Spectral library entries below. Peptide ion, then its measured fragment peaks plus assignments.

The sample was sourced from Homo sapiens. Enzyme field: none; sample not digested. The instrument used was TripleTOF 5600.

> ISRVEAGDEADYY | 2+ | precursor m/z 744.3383
picco 119.048: 4,
picco 136.076: 43 <imm(Y)>,
picco 165.054: 2,
picco 182.081: 7 <y1>,
picco 201.127: 3 <b2>,
picco 203.098: 2,
picco 219.141: 2,
picco 245.072: 2 <internal DE>,
picco 251.104: 14 <internal DY-CO>,
picco 270.116: 2,
picco 279.099: 5 <internal DY>,
picco 298.101: 4,
picco 328.124: 2,
picco 340.197: 3 <b3-NH3>,
picco 345.146: 22 <y2>,
picco 357.223: 8 <b3>,
picco 373.133: 3 <internal EAGD>,
picco 456.293: 4 <b4>,
picco 457.231: 2,
picco 479.235: 4 <b9++>,
picco 479.249: 2,
picco 488.157: 2,
picco 514.755: 2 <b10++>,
picco 557.331: 2,
picco 557.351: 2,
picco 572.272: 12 <b11++>,
picco 585.312: 3,
picco 585.332: 9 <b5>,
picco 585.345: 11,
picco 628.381: 2 <a6>,
picco 631.295: 2,
picco 639.794: 3,
picco 639.807: 3,
picco 651.248: 2,
picco 653.793: 5 <b12++>,
picco 653.807: 2,
picco 656.360: 3,
picco 656.372: 4 <b6>,
picco 656.382: 5,
picco 656.399: 3,
picco 713.393: 5 <b7>,
picco 713.406: 4,
picco 715.326: 2,
picco 715.344: 4,
picco 715.365: 2,
picco 730.408: 3,
picco 730.428: 2,
picco 735.352: 2,
picco 756.407: 2,
picco 756.429: 2,
picco 756.444: 3,
picco 810.414: 2 <b8-H2O>,
picco 810.433: 3,
picco 828.367: 3,
picco 828.422: 34 <b8>,
picco 828.464: 7,
picco 844.354: 2,
picco 844.380: 2,
picco 844.397: 3,
picco 883.318: 2,
picco 929.438: 2,
picco 929.459: 2,
picco 929.475: 6 <a9>,
picco 943.530: 2,
picco 957.451: 16,
picco 957.472: 14 <b9>,
picco 1000.497: 4 <a10>,
picco 1000.528: 4,
picco 1010.490: 2 <b10-H2O>,
picco 1028.479: 7,
picco 1028.497: 8 <b10>,
picco 1028.512: 12,
picco 1028.534: 6,
picco 1028.549: 2,
picco 1030.430: 4,
picco 1030.449: 8,
picco 1045.509: 2,
picco 1071.521: 4,
picco 1071.551: 5,
picco 1071.566: 3,
picco 1071.585: 3,
picco 1125.494: 2,
picco 1125.509: 2 <b11-H2O>,
picco 1125.537: 6,
picco 1143.438: 3,
picco 1143.462: 6,
picco 1143.525: 100 <b11>,
picco 1169.744: 2,
picco 1255.602: 2,
picco 1260.593: 2,
picco 1278.588: 2 <a12>,
picco 1278.611: 2,
picco 1306.535: 4,
picco 1306.553: 2,
picco 1306.569: 5,
picco 1306.586: 6 <b12>,
picco 1306.604: 11,
picco 1306.626: 5,
picco 1306.640: 5,
picco 1486.766: 5
Confidence: 0.99

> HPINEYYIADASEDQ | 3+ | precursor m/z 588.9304
picco 130.049: 11 <y1-NH3>,
picco 136.074: 54 <imm(Y)>,
picco 147.075: 16 <y1>,
picco 185.057: 4,
picco 187.071: 8 <internal AD>,
picco 199.068: 7,
picco 227.066: 8 <internal ED-H2O>,
picco 235.115: 20 <b2>,
picco 244.087: 4 <y2-H2O>,
picco 245.074: 10 <y2-NH3>,
picco 245.080: 6 <internal ED>,
picco 256.097: 7,
picco 258.110: 8 <internal ADA>,
picco 262.091: 5,
picco 262.100: 18 <y2>,
picco 262.108: 13,
picco 300.155: 7 <internal IAD>,
picco 330.188: 20 <b3-H2O>,
picco 332.110: 5 <internal SED>,
picco 373.127: 4 <y3-H2O>,
picco 385.134: 8,
picco 403.133: 6,
picco 403.152: 7 <internal DASE>,
picco 433.139: 4,
picco 433.155: 4,
picco 454.223: 6,
picco 454.236: 4 <internal PINE>,
picco 454.248: 4,
picco 456.171: 4 <internal EYY>,
picco 459.204: 13,
picco 459.215: 17 <b7++>,
picco 462.233: 5 <b4>,
picco 474.183: 5,
picco 478.173: 6,
picco 478.181: 4 <y4>,
picco 518.166: 6,
picco 531.208: 4 <y5-H2O>,
picco 549.215: 5 <y5>,
picco 563.286: 4,
picco 573.271: 12,
picco 573.282: 12 <b5-H2O>,
picco 591.266: 7,
picco 591.291: 37 <b5>,
picco 591.313: 12,
picco 663.197: 9,
picco 664.228: 6,
picco 664.237: 4 <y6>,
picco 664.249: 7,
picco 702.305: 6,
picco 708.328: 5,
picco 708.342: 8,
picco 708.361: 6,
picco 717.262: 4 <y7-H2O>,
picco 717.281: 6,
picco 726.368: 9 <a6>,
picco 735.243: 4,
picco 735.262: 13,
picco 735.281: 28 <y7>,
picco 735.300: 13,
picco 736.343: 13 <b6-H2O>,
picco 754.342: 60 <b6>,
picco 754.380: 28,
picco 755.332: 5,
picco 848.353: 6,
picco 848.373: 8 <y8>,
picco 848.402: 4,
picco 871.400: 9,
picco 871.417: 7,
picco 871.441: 4,
picco 889.410: 8,
picco 889.422: 6 <a7>,
picco 889.455: 5,
picco 899.396: 16,
picco 899.410: 15 <b7-H2O>,
picco 899.429: 6,
picco 899.462: 5,
picco 917.362: 5,
picco 917.387: 69,
picco 917.403: 52,
picco 917.419: 100 <b7>,
picco 917.446: 43,
picco 917.466: 12,
picco 917.478: 6,
picco 1001.571: 6,
picco 1002.500: 4 <a8>,
picco 1012.488: 5 <b8-H2O>,
picco 1030.468: 23,
picco 1030.509: 44 <b8>,
picco 1030.531: 10,
picco 1101.507: 6,
picco 1101.520: 12,
picco 1101.541: 8 <b9>,
picco 1145.608: 4,
picco 1198.561: 5 <b10-H2O>,
picco 1216.593: 10 <b10>,
picco 1287.604: 5 <b11>,
picco 1367.681: 7,
picco 1763.678: 5,
picco 1764.670: 15,
picco 1764.732: 13
Confidence: 0.99

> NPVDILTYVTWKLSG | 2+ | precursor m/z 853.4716
picco 110.068: 36,
picco 119.047: 76,
picco 119.055: 12,
picco 120.079: 96,
picco 129.094: 36,
picco 129.101: 100,
picco 132.079: 13,
picco 136.075: 68 <imm(Y)>,
picco 141.097: 12,
picco 141.106: 12,
picco 159.088: 20,
picco 167.084: 13,
picco 169.135: 12,
picco 183.148: 79,
picco 205.091: 12,
picco 211.139: 84,
picco 226.116: 42,
picco 226.155: 14,
picco 229.113: 55,
picco 240.095: 19,
picco 243.137: 19,
picco 252.132: 38,
picco 294.136: 48,
picco 298.152: 18,
picco 298.161: 25,
picco 311.157: 15,
picco 311.179: 15 <b3>,
picco 312.145: 31,
picco 312.155: 40,
picco 315.175: 15,
picco 324.216: 10,
picco 327.171: 16,
picco 337.189: 13,
picco 345.175: 24,
picco 350.134: 10,
picco 353.209: 10,
picco 392.138: 18,
picco 393.250: 13,
picco 397.244: 22,
picco 401.235: 18,
picco 401.248: 13,
picco 404.258: 13 <y4>,
picco 417.214: 13,
picco 423.197: 18,
picco 423.214: 13,
picco 425.229: 10,
picco 425.255: 17,
picco 426.190: 31,
picco 426.202: 54 <b4>,
picco 433.219: 18,
picco 453.259: 11,
picco 456.218: 11,
picco 464.193: 11,
picco 477.203: 11,
picco 484.240: 12,
picco 494.259: 18,
picco 522.262: 32 <b5-NH3>,
picco 529.318: 14,
picco 539.288: 28 <b5>,
picco 553.187: 19,
picco 553.205: 19,
picco 621.334: 24,
picco 623.320: 24,
picco 652.386: 15 <b6>,
picco 691.383: 29 <y6>,
picco 691.412: 15,
picco 705.381: 14,
picco 735.398: 15 <b7-H2O>,
picco 761.303: 10,
picco 763.423: 10 <b13-H2O++>,
picco 788.410: 10,
picco 790.433: 16 <y7>,
picco 797.350: 10,
picco 817.390: 10,
picco 828.419: 15,
picco 851.418: 26,
picco 855.401: 10,
picco 897.405: 16,
picco 905.405: 11,
picco 953.519: 11 <y8>,
picco 975.454: 11,
picco 981.386: 11,
picco 999.475: 11,
picco 1005.582: 11,
picco 1033.549: 22,
picco 1054.562: 19 <y9>,
picco 1054.572: 27,
picco 1167.614: 17,
picco 1167.658: 11 <y10>,
picco 1233.725: 12,
picco 1284.671: 18 <b11-H2O>,
picco 1314.632: 10,
picco 1361.707: 10,
picco 1370.750: 10,
picco 1382.722: 11,
picco 1395.788: 12 <y12>,
picco 1705.006: 13,
picco 1705.283: 20,
picco 1976.035: 30,
picco 2347.287: 23
Confidence: 0.99

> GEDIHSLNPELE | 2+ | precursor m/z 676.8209
picco 110.068: 7,
picco 141.066: 7,
picco 148.058: 18 <y1>,
picco 215.139: 8,
picco 227.088: 8,
picco 227.094: 16,
picco 227.101: 16,
picco 261.137: 17,
picco 261.141: 36 <y2>,
picco 261.148: 19,
picco 302.114: 11,
picco 340.181: 9,
picco 340.191: 15 <internal PEL>,
picco 340.196: 9,
picco 340.204: 6,
picco 342.130: 6,
picco 434.200: 10,
picco 434.217: 6,
picco 452.221: 10,
picco 452.227: 6 <internal HSLN>,
picco 482.216: 8,
picco 482.235: 8 <b9++>,
picco 487.229: 26,
picco 487.236: 11 <y4>,
picco 487.245: 37,
picco 487.253: 8,
picco 524.255: 14 <a5>,
picco 538.235: 11 <b10-NH3++>,
picco 546.758: 11 <b10++>,
picco 552.229: 8,
picco 552.236: 20,
picco 552.244: 20 <b5>,
picco 589.299: 8,
picco 603.284: 14,
picco 603.298: 17 <b11++>,
picco 603.311: 9,
picco 621.263: 8 <b6-H2O>,
picco 639.274: 11 <b6>,
picco 639.280: 17,
picco 654.292: 8,
picco 667.820: 8 <parent-H2O++>,
picco 680.327: 9,
picco 680.345: 6,
picco 680.354: 9,
picco 691.267: 6,
picco 724.339: 6,
picco 731.311: 8,
picco 734.342: 20 <b7-H2O>,
picco 734.356: 13,
picco 752.318: 8,
picco 752.351: 26,
picco 752.359: 6 <b7>,
picco 752.366: 24,
picco 752.378: 6,
picco 752.386: 6,
picco 752.392: 6,
picco 756.369: 6,
picco 803.384: 9,
picco 820.409: 10,
picco 831.353: 6,
picco 838.395: 12,
picco 848.374: 13,
picco 848.385: 9 <b8-H2O>,
picco 848.426: 13,
picco 849.378: 22 <b8-NH3>,
picco 855.357: 6,
picco 866.373: 31,
picco 866.386: 69,
picco 866.397: 100 <b8>,
picco 866.415: 78,
picco 866.439: 37,
picco 866.450: 19,
picco 866.462: 6,
picco 889.376: 12,
picco 917.469: 6,
picco 928.366: 6,
picco 934.496: 6,
picco 938.444: 6 <y8>,
picco 950.383: 6,
picco 978.452: 10,
picco 979.486: 13,
picco 1064.479: 7,
picco 1064.504: 7 <a10>,
picco 1064.548: 7,
picco 1074.461: 11 <b10-H2O>,
picco 1092.452: 10,
picco 1092.463: 24,
picco 1092.485: 58,
picco 1092.500: 34 <b10>,
picco 1092.512: 68,
picco 1092.540: 17,
picco 1092.561: 10,
picco 1187.526: 44,
picco 1205.557: 7,
picco 1205.589: 18 <b11>,
picco 1205.613: 7,
picco 1205.636: 7,
picco 1351.602: 13,
picco 1351.708: 13,
picco 1730.696: 8
Confidence: 0.99

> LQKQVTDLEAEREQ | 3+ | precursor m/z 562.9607
picco 129.101: 5,
picco 131.125: 4,
picco 147.074: 5 <y1>,
picco 201.119: 7,
picco 203.106: 5,
picco 215.137: 6,
picco 217.079: 4 <internal TD>,
picco 225.121: 7 <b2-NH3>,
picco 239.144: 4,
picco 239.152: 4,
picco 242.144: 14 <b2>,
picco 242.158: 8,
picco 243.142: 4,
picco 311.180: 4,
picco 356.229: 8 <internal KQV>,
picco 370.254: 4 <b3>,
picco 432.216: 18 <y3>,
picco 432.236: 7,
picco 439.263: 3,
picco 454.782: 3,
picco 479.243: 5,
picco 479.261: 5,
picco 486.227: 3 <y8-H2O++>,
picco 486.238: 4,
picco 498.290: 4,
picco 498.305: 7 <b4>,
picco 504.239: 5,
picco 512.271: 3,
picco 514.288: 5,
picco 528.303: 5 <b9++>,
picco 556.972: 3 <parent-H2O+++>,
picco 557.286: 8 <parent-NH3+++>,
picco 561.241: 15,
picco 561.264: 33 <y4>,
picco 561.291: 6,
picco 572.300: 12,
picco 572.313: 7,
picco 597.277: 8,
picco 597.357: 8,
picco 597.373: 5 <b5>,
picco 597.383: 4,
picco 613.332: 4,
picco 615.273: 4 <y5-NH3>,
picco 615.291: 7,
picco 632.258: 6,
picco 632.295: 100 <y5>,
picco 632.338: 10,
picco 681.417: 4 <b6-NH3>,
picco 682.335: 4,
picco 685.393: 7,
picco 698.439: 4 <b6>,
picco 713.361: 4,
picco 714.367: 6 <y12-H2O++>,
picco 743.324: 11 <y6-H2O>,
picco 743.343: 13,
picco 743.371: 5,
picco 743.384: 7,
picco 761.311: 39,
picco 761.343: 89 <y6>,
picco 761.396: 4,
picco 771.415: 4,
picco 795.333: 4,
picco 795.434: 4 <b7-H2O>,
picco 796.430: 7 <b7-NH3>,
picco 813.420: 27,
picco 813.449: 12 <b7>,
picco 813.461: 5,
picco 813.492: 4,
picco 829.359: 9,
picco 856.397: 7 <y7-H2O>,
picco 874.400: 5,
picco 874.419: 32 <y7>,
picco 874.444: 16,
picco 874.463: 4,
picco 881.517: 4,
picco 898.535: 9 <a8>,
picco 926.497: 8,
picco 926.514: 8 <b8>,
picco 926.558: 8,
picco 956.517: 3,
picco 989.436: 17,
picco 989.458: 6 <y8>,
picco 989.477: 10,
picco 989.496: 3,
picco 1055.561: 17 <b9>,
picco 1055.623: 3,
picco 1072.528: 3 <y9-H2O>,
picco 1090.485: 7 <y9>,
picco 1090.536: 4,
picco 1125.591: 38,
picco 1189.544: 3,
picco 1189.576: 6 <y10>,
picco 1265.630: 5,
picco 1281.622: 3,
picco 1445.699: 19,
picco 1445.743: 22 <y12>,
picco 1540.798: 6 <b13>,
picco 1573.784: 8 <y13>,
picco 1668.835: 8,
picco 1685.831: 30
Confidence: 0.99

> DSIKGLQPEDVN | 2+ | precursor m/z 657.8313
picco 126.058: 8,
picco 129.102: 7,
picco 138.054: 5,
picco 144.073: 6,
picco 201.120: 7,
picco 204.082: 23,
picco 242.155: 6,
picco 249.163: 24,
picco 265.121: 15,
picco 270.146: 7,
picco 271.149: 10,
picco 277.144: 4,
picco 284.154: 7,
picco 286.145: 6,
picco 297.187: 7,
picco 299.168: 11 <b6-NH3++>,
picco 316.164: 5,
picco 324.192: 7,
picco 340.155: 6,
picco 342.128: 64 <internal PED>,
picco 365.221: 8,
picco 373.197: 6,
picco 382.251: 6,
picco 397.193: 8,
picco 410.239: 12,
picco 415.257: 14,
picco 417.204: 6,
picco 423.198: 8,
picco 427.260: 12,
picco 429.228: 6,
picco 441.193: 16,
picco 444.244: 10 <b4>,
picco 463.238: 12,
picco 469.232: 5,
picco 501.268: 13 <b5>,
picco 515.248: 6,
picco 536.318: 6,
picco 539.282: 8,
picco 542.269: 15 <b10++>,
picco 552.243: 6,
picco 573.256: 50 <y5>,
picco 612.301: 9,
picco 614.357: 17 <b6>,
picco 621.400: 7,
picco 631.382: 15,
picco 634.342: 4,
picco 651.256: 4,
picco 653.345: 10,
picco 655.386: 4,
picco 671.379: 4,
picco 679.350: 4,
picco 683.334: 4,
picco 698.366: 7,
picco 701.350: 7,
picco 707.368: 5,
picco 714.395: 7,
picco 721.350: 5,
picco 724.388: 9,
picco 725.381: 20 <b7-NH3>,
picco 739.397: 6,
picco 742.415: 100 <b7>,
picco 749.325: 9,
picco 753.384: 7,
picco 768.403: 14,
picco 778.014: 5,
picco 784.353: 7,
picco 814.292: 5,
picco 821.361: 9,
picco 825.385: 9,
picco 828.425: 7,
picco 831.845: 5,
picco 850.447: 5,
picco 864.456: 5,
picco 873.415: 7,
picco 879.411: 5,
picco 884.441: 5,
picco 888.556: 5,
picco 933.384: 5,
picco 939.516: 11,
picco 968.538: 7,
picco 980.576: 7,
picco 997.556: 7,
picco 999.518: 15 <y9>,
picco 1023.955: 8,
picco 1055.450: 5,
picco 1065.521: 5 <b10-H2O>,
picco 1073.552: 20,
picco 1079.654: 8,
picco 1083.536: 46 <b10>,
picco 1111.477: 15,
picco 1130.429: 5,
picco 1144.607: 13,
picco 1154.630: 5,
picco 1182.609: 24 <b11>,
picco 1250.647: 5,
picco 1360.720: 22,
picco 1835.819: 9,
picco 2055.000: 6,
picco 2091.943: 13,
picco 2164.878: 23
Confidence: 0.99